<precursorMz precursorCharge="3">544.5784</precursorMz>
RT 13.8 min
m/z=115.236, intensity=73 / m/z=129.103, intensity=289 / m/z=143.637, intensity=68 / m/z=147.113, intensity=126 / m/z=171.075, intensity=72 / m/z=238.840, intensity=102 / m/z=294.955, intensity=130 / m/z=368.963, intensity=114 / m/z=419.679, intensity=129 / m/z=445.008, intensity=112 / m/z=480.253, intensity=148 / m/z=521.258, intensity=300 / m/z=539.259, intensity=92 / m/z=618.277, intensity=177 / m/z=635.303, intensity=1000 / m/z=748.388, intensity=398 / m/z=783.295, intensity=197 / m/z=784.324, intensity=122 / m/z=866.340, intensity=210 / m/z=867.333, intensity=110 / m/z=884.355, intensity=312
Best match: KDM[+15.9949]YNDTLNGSTEK, highly likely, 90%
Monoisotopic mass: 1630.7145 Da | Matched intensity: 73% | Bond coverage: 5 of 13 | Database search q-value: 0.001 | Protein: KH domain-containing RNA-binding protein QKI (QKI, Q96PU8) | Precursor neutral mass: 1630.713 Da
Peak assignments: 129.103 (y(1)-H2O); 147.113 (y(1)); 521.258 (y(5)); 618.277 (y(6)-NH3); 635.303 (y(6)); 748.388 (y(7)); 783.295 (b(6)); 866.340 (b(7)-H2O); 867.333 (b(7)-NH3); 884.355 (b(7))

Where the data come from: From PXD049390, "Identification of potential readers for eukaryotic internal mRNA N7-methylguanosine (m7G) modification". Organism of origin: Homo sapiens. Experimental condition: strain: HepG2; material: cell lysate; extract: biotinylated RNA probe streptavidin pull-down; fraction: gel band 06. The protein sample was treated with trypsin for digestion. Instrument: Orbitrap Fusion Lumos.